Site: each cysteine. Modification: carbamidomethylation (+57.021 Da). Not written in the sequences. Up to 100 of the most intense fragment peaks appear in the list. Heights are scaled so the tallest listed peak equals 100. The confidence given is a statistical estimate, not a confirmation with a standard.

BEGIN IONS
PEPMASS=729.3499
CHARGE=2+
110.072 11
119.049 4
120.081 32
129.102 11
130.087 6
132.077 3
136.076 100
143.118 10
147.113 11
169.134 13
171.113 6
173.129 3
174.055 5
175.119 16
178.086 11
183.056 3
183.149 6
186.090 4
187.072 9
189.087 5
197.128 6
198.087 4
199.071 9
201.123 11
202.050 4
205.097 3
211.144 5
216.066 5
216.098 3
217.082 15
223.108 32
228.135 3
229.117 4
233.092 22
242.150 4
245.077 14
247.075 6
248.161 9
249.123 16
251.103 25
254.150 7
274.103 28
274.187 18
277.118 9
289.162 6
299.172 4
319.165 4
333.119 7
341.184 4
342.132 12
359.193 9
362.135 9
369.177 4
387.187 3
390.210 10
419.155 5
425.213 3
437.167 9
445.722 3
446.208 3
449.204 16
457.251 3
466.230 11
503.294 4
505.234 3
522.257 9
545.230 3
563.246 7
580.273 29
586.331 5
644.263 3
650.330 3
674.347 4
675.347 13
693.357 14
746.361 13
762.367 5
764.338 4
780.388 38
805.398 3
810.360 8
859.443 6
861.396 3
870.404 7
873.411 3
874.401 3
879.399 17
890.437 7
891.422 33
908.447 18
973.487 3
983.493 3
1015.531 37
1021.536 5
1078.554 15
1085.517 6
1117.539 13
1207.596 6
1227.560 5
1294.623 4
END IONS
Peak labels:
m/z 147.113: y1 +K
m/z 248.161: y2 +T
m/z 466.230: y3 +W(diox)
m/z 580.273: y4 +N
m/z 693.357: y5 +L
m/z 780.388: y6 +S
m/z 908.447: y7 +Q
m/z 1021.536: y8 +I
m/z 1078.554: y9 +G
m/z 1207.596: y10 +E
m/z 1294.623: y11 +S
m/z 251.103: b2 +YS
m/z 437.167: b4 +EG
m/z 129.102: y1-H2O
m/z 130.087: y1-NH3
m/z 449.204: y3-NH3
m/z 563.246: y4-NH3
m/z 675.347: y5-H2O
m/z 890.437: y7-H2O
m/z 891.422: y7-NH3
m/z 445.722: y7-H2O++
m/z 233.092: b2-H2O
m/z 362.135: b3-H2O
m/z 419.155: b4-H2O
m/z 861.396: b8-NH3
m/z 223.108: a2
m/z 143.118: internal-GI-CO
m/z 171.113: internal-GI
m/z 173.129: internal-SL-CO
m/z 187.072: internal-EG
m/z 189.087: internal-SE-CO
m/z 198.087: internal-QS-H2O
m/z 199.071: internal-SE-H2O
m/z 201.123: internal-SL
m/z 216.098: internal-QS
m/z 217.082: internal-SE
m/z 228.135: internal-LN
m/z 242.150: internal-IQ
m/z 274.103: internal-SEG
m/z 299.172: internal-GIQ
m/z 333.119: internal-NW(diox)
m/z 387.187: internal-SEGI
m/z 136.076: imm. Y
Putative peptide: YSEGIQSLNW(diox)TK
Estimated confidence: 90%
Next best: nothing close
Mass error: +1.3 ppm
Intensity explained: 57%
Cleavages seen: 11 of 11
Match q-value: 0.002

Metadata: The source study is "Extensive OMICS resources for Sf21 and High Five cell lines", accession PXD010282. The study covers Spodoptera frugiperda and Trichoplusia ni. Sample conditions: strain: Sf21; material: cells; extract: tryptic peptides, high pH reversed-phase prefractionated; method: MaxQuant Andromeda peak list, HCD FTMS. The protease here was trypsin. The software merged each recognised isotope cluster into one peak at charge 1.